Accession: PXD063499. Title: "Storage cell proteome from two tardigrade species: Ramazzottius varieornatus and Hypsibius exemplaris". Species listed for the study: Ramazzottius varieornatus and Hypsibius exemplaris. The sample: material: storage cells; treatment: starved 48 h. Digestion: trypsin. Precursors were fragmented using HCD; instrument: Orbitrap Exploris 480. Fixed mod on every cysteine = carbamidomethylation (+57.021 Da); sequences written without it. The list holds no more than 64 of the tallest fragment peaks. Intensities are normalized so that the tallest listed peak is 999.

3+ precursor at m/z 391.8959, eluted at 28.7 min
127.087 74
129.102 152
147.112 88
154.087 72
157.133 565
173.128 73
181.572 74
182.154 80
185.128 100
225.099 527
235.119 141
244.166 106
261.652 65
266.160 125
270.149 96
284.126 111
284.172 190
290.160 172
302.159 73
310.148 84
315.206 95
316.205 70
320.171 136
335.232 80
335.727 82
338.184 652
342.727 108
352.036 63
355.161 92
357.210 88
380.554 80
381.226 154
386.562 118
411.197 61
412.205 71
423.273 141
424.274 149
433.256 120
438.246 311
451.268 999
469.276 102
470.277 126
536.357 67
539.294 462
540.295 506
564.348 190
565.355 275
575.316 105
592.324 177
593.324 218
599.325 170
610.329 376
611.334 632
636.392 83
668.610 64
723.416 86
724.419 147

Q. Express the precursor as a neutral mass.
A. Applying (m/z − 1.00728) × 3 yields 1172.666 Da.

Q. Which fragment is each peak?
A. 129.102 = y1-H2O, 147.112 = y1, 157.133 = int(IA-CO), 185.128 = int(IA), 225.099 = b2, 235.119 = int(PH), 266.160 = y2-H2O, 270.149 = y5++, 284.172 = y2, 320.171 = b3-H2O, 338.184 = b3, 381.226 = y3, 423.273 = a4, 433.256 = b4-H2O, 438.246 = y4, 451.268 = b4, 536.357 = a5, 539.294 = y5, 564.348 = b5, 592.324 = y6-H2O, 610.329 = y6, 723.416 = y7

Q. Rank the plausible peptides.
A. {"HSLIIATGPHK": "confident, 99%"}

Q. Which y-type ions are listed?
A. y1, y2, y3, y4, y5, y6 and y7.

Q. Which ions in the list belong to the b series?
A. b2, b3, b4 and b5.

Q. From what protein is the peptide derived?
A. DOMON domain-containing protein (RvY_13107-1, A0A1D1VLS2, Ramazzottius varieornatus), residues 167 to 177.